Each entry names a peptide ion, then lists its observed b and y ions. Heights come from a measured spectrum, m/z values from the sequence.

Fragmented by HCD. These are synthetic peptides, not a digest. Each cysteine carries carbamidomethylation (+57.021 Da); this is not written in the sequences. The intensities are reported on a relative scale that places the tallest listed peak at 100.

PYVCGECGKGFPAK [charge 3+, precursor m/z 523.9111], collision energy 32
(147.113,55%) [y1]  (218.150,30%) [y2]  (261.123,68%) [b2]  (315.203,56%) [y3]  (352.708,1%) [y7²⁺]  (360.192,15%) [b3]
(432.723,10%) [y8²⁺]  (462.271,7%) [y4]  (497.245,3%) [y9²⁺]  (519.293,23%) [y5]  (520.222,7%) [b4]  (525.755,15%) [y10²⁺]
(554.731,6%) [b10²⁺]  (577.244,4%) [b5]  (605.771,100%) [y11²⁺]  (628.265,8%) [b11²⁺]  (655.305,62%) [y12²⁺]  (704.409,18%) [y7]
(706.286,5%) [b6]  (736.837,35%) [y13²⁺]  (864.440,19%) [y8]  (866.317,2%) [b7]  (993.482,5%) [y9]  (1050.504,31%) [y10]
(1210.534,19%) [y11]  (1255.523,2%) [b11]

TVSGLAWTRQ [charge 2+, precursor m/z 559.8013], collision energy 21
(147.076,19%) [y1]  (201.123,71%) [b2]  (288.155,14%) [b3]  (303.178,9%) [y2]  (404.225,18%) [y3]  (458.261,12%) [b5]
(459.743,15%) [y8²⁺]  (529.298,18%) [b6]  (590.305,36%) [y4]  (661.342,40%) [y5]  (774.426,12%) [y6]  (831.447,22%) [y7]
(918.479,100%) [y8]  (972.526,13%) [b9]

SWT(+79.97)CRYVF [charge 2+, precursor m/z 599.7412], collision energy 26
(166.086,86%) [y1]  (265.155,26%) [y2]  (274.119,100%) [b2]  (386.136,6%) [b5²⁺]  (455.133,10%) [b3]  (467.668,42%) [b6²⁺]
(517.202,23%) [b7²⁺]  (556.225,12%) [y7²⁺]  (584.319,16%) [y4]  (744.350,60%) [y5]  (771.264,20%) [b5]  (925.364,45%) [y6]
(934.328,73%) [b6]  (1033.396,55%) [b7]

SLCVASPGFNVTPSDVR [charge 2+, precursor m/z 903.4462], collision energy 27
(175.119,2%) [y1]  (201.123,3%) [b2]  (274.187,15%) [y2]  (361.154,21%) [b3]  (460.222,11%) [b4]  (531.260,10%) [b5]
(573.299,32%) [y5]  (594.804,11%) [y11²⁺]  (618.292,9%) [b6]  (638.320,8%) [y12²⁺]  (674.347,17%) [y6]  (772.366,1%) [b8]
(773.415,5%) [y7]  (803.388,5%) [y15²⁺]  (887.458,9%) [y8]  (919.434,3%) [b9]  (1033.477,2%) [b10]  (1034.526,4%) [y9]
(1091.548,6%) [y10]  (1132.546,4%) [b11]  (1188.601,100%) [y11]  (1233.593,3%) [b12]  (1275.633,37%) [y12]  (1346.670,30%) [y13]
(1445.738,8%) [y14]

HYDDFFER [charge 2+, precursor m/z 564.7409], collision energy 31
(175.119,25%) [y1]  (301.130,53%) [b2]  (304.162,3%) [y2]  (416.156,4%) [b3]  (451.230,4%) [y3]  (531.183,11%) [b4]
(598.298,40%) [y4]  (678.252,6%) [b5]  (713.325,29%) [y5]  (825.320,4%) [b6]  (828.352,82%) [y6]  (954.363,3%) [b7]
(991.416,100%) [y7]

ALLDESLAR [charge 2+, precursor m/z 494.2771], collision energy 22
(175.119,3%) [y1]  (185.128,76%) [b2]  (246.156,5%) [y2]  (298.213,19%) [b3]  (359.240,5%) [y3]  (402.217,52%) [y7²⁺]
(413.239,8%) [b4]  (446.272,16%) [y4]  (458.759,12%) [y8²⁺]  (542.282,4%) [b5]  (575.315,21%) [y5]  (629.314,1%) [b6]
(690.342,71%) [y6]  (803.426,100%) [y7]  (813.435,1%) [b8]

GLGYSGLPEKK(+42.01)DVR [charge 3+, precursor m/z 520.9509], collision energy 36
(171.113,18%) [b2]  (175.119,6%) [y1]  (228.134,7%) [b3]  (274.187,57%) [y2]  (344.211,3%) [y5²⁺]  (389.214,3%) [y3]
(457.259,46%) [y7²⁺]  (478.230,3%) [b5]  (513.801,3%) [y8²⁺]  (542.311,4%) [y9²⁺]  (559.320,7%) [y4]  (585.828,16%) [y10²⁺]
(667.359,3%) [y11²⁺]  (687.415,14%) [y5]  (695.870,14%) [y12²⁺]  (816.457,10%) [y6]  (913.510,100%) [y7]  (1026.594,3%) [y8]
(1083.616,8%) [y9]  (1170.648,8%) [y10]

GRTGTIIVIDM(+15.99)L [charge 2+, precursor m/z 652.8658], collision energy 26
(132.102,2%) [y1]  (214.130,2%) [b2]  (279.137,37%) [y2]  (350.211,6%) [b7²⁺]  (394.164,50%) [y3]  (399.745,22%) [b8²⁺]
(456.287,8%) [b9²⁺]  (473.247,2%) [b5]  (507.248,26%) [y4]  (513.801,16%) [b10²⁺]  (586.331,20%) [b6]  (587.318,11%) [b11²⁺]
(606.317,17%) [y5]  (699.415,68%) [b7]  (719.401,4%) [y6]  (798.483,100%) [b8]  (911.567,81%) [b9]  (1026.594,42%) [b10]
(1173.630,8%) [b11]

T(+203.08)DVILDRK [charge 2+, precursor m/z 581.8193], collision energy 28
(147.113,4%) [y1]  (303.214,59%) [y2]  (372.242,49%) [y6²⁺]  (418.241,8%) [y3]  (429.756,5%) [y7²⁺]  (531.325,51%) [y4]
(644.409,51%) [y5]  (743.477,100%) [y6]

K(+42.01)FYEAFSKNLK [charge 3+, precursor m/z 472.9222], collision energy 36
(147.113,53%) [y1]  (260.197,15%) [y2]  (295.187,9%) [y5²⁺]  (318.181,64%) [b2]  (368.721,16%) [y6²⁺]  (374.240,58%) [y3]
(404.240,12%) [y7²⁺]  (468.761,7%) [y8²⁺]  (481.245,60%) [b3]  (502.335,29%) [y4]  (550.293,14%) [y9²⁺]  (589.367,100%) [y5]
(610.287,23%) [b4]  (681.324,8%) [b5]  (736.435,53%) [y6]  (807.472,76%) [y7]  (936.515,46%) [y8]  (1099.578,7%) [y9]

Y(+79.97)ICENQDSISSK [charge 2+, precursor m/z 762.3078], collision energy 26
(147.113,6%) [y1]  (234.145,12%) [y2]  (321.177,41%) [y3]  (357.121,18%) [b2]  (434.261,7%) [y4]  (517.152,23%) [b3]
(521.293,12%) [y5]  (584.251,100%) [y10²⁺]  (636.320,15%) [y6]  (640.793,7%) [y11²⁺]  (646.194,7%) [b4]  (760.237,6%) [b5]
(764.378,14%) [y7]  (878.421,39%) [y8]  (888.296,5%) [b6]  (1003.323,4%) [b7]  (1007.464,39%) [y9]  (1090.355,3%) [b8]
(1167.495,60%) [y10]  (1203.439,4%) [b9]

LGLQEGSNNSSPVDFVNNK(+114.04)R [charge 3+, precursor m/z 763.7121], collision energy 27
(171.113,6%) [b2]  (175.119,12%) [y1]  (284.197,10%) [b3]  (323.175,3%) [y4²⁺]  (372.709,6%) [y5²⁺]  (412.255,18%) [b4]
(417.257,8%) [y2]  (446.243,8%) [y6²⁺]  (503.757,7%) [y7²⁺]  (531.300,15%) [y3]  (541.298,13%) [b5]  (598.320,3%) [b6]
(601.817,74%) [y9²⁺]  (645.343,100%) [y4]  (685.352,3%) [b7]  (688.849,3%) [y11²⁺]  (744.411,40%) [y5]  (745.871,4%) [y12²⁺]
(799.394,6%) [b8]  (802.892,4%) [y13²⁺]  (846.408,7%) [y14²⁺]  (874.919,22%) [y15²⁺]  (891.480,38%) [y6]  (913.437,8%) [b9]
(939.440,18%) [y16²⁺]  (1000.469,8%) [b10]  (1003.470,8%) [y17²⁺]  (1006.506,62%) [y7]  (1087.501,21%) [b11]  (1088.522,18%) [y19²⁺]
(1105.575,14%) [y8]  (1202.628,55%) [y9]  (1289.660,7%) [y10]  (1398.650,7%) [b14]

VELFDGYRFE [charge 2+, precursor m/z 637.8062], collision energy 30
(148.060,1%) [y1]  (229.118,100%) [b2]  (295.129,3%) [y2]  (342.202,21%) [b3]  (451.230,5%) [y3]  (467.209,2%) [y7²⁺]
(523.751,2%) [y8²⁺]  (614.293,5%) [y4]  (671.315,45%) [y5]  (786.342,57%) [y6]  (933.410,61%) [y7]  (980.484,2%) [b8]
(1046.494,53%) [y8]  (1175.537,10%) [y9]

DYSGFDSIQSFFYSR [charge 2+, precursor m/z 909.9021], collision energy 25
(175.119,8%) [y1]  (262.151,32%) [y2]  (279.098,32%) [b2]  (366.130,17%) [b3]  (423.151,12%) [b4]  (425.214,45%) [y3]
(570.219,23%) [b5]  (572.283,51%) [y4]  (685.246,13%) [b6]  (698.830,4%) [y11²⁺]  (719.351,28%) [y5]  (727.341,5%) [y12²⁺]
(770.857,24%) [y13²⁺]  (772.278,14%) [b7]  (806.383,72%) [y6]  (852.389,2%) [y14²⁺]  (885.362,10%) [b8]  (934.442,100%) [y7]
(1013.421,7%) [b9]  (1047.526,26%) [y8]  (1100.453,4%) [b10]  (1134.558,39%) [y9]  (1247.521,2%) [b11]  (1249.585,59%) [y10]
(1394.590,3%) [b12]  (1396.653,13%) [y11]  (1453.675,19%) [y12]  (1540.707,13%) [y13]  (1557.653,2%) [b13]